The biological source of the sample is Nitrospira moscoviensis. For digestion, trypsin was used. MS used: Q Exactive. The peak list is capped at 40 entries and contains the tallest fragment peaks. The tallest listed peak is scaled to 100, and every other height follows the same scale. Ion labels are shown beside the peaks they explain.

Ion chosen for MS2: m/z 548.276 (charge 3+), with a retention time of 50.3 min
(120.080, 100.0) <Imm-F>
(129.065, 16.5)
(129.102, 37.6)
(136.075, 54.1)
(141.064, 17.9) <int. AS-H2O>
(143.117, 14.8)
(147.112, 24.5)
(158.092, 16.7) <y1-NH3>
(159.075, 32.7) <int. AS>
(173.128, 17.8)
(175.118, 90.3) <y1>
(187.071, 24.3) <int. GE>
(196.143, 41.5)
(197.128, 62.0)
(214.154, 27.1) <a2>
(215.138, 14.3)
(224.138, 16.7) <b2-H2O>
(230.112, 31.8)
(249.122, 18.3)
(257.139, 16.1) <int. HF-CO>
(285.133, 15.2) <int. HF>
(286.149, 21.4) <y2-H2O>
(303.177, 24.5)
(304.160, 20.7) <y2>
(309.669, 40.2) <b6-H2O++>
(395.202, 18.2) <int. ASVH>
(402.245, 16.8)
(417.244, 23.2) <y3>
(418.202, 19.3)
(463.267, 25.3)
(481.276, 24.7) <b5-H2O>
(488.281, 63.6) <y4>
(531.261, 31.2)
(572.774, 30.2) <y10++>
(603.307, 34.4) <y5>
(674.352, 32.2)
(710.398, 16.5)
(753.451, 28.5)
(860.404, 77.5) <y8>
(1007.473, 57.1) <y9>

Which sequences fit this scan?
* QLASVHFGEADAIER: 0.99

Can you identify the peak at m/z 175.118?
The signal at m/z 175.118 is annotated y1: the last residue (R), charge 1+.

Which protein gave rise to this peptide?
Putative deoxyribonuclease YabD (yabD, A0A0K2GG65), residues 228 to 242.

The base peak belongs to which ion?
The m/z 120.080 peak is Imm-F, meaning the immonium ion of phenylalanine.

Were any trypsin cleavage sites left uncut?
There are none.